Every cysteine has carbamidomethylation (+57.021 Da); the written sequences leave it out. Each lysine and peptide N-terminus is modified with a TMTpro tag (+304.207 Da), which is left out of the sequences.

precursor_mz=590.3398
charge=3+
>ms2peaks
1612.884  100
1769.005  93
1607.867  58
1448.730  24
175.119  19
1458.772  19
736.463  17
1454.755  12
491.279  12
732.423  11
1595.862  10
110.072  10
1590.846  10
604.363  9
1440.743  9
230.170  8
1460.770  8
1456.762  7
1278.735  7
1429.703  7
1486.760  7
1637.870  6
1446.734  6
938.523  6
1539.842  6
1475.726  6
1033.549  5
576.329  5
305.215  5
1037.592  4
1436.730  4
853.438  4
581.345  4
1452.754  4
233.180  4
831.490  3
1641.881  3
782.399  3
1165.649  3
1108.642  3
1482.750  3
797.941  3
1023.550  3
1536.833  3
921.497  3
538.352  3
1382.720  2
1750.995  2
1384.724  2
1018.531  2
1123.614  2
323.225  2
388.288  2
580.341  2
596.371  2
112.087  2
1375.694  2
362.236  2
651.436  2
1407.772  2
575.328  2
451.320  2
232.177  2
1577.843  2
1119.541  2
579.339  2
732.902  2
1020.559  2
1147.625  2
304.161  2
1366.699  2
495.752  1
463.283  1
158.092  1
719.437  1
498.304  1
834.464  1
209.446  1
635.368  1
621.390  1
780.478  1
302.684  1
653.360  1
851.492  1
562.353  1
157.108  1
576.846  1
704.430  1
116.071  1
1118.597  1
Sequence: GELQVSDKER
How sure: near certain, 99%
Calculated monoisotopic mass: 1767.9976 Da; Precursor error: -0.0 ppm; Share of listed intensity explained: 34%; Cleavages seen: 9 of 9; Protein match: Ribosome maturation protein SBDS (SBDS, A0A9F3QTH8); Measured neutral mass: 1767.998 Da
Annotated peaks:
* 175.119 = y1
* 304.161 = y2
* 736.463 = y3
* 851.492 = y4
* 938.523 = y5
* 1037.592 = y6
* 1165.649 = y7
* 1278.735 = y8
* 1407.772 = y9
* 362.236 = b1
* 491.279 = b2
* 604.363 = b3
* 732.423 = b4
* 831.490 = b5
* 1033.549 = b7
* 157.108 = y1-H2O
* 158.092 = y1-NH3
* 719.437 = y3-NH3
* 834.464 = y4-NH3
* 921.497 = y5-NH3
* 1020.559 = y6-NH3
* 463.283 = a2
* 704.430 = a4
* 1769.005 = precursor
* 112.087 = Imm-R-NH3
* 305.215 = cleaved tag

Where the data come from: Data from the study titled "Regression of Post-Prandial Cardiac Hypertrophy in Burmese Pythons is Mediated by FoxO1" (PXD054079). Organism(s): Python bivittatus. Recorded for this sample: material: heart ventricle tissue; mixed: pooled feeding timepoints (TMT multiplex). The digestion used trypsin. The mass spectrometer was Q Exactive HF-X. Peaks come from MaxQuant's processed lists, in which most multiply charged fragments are given as 1+.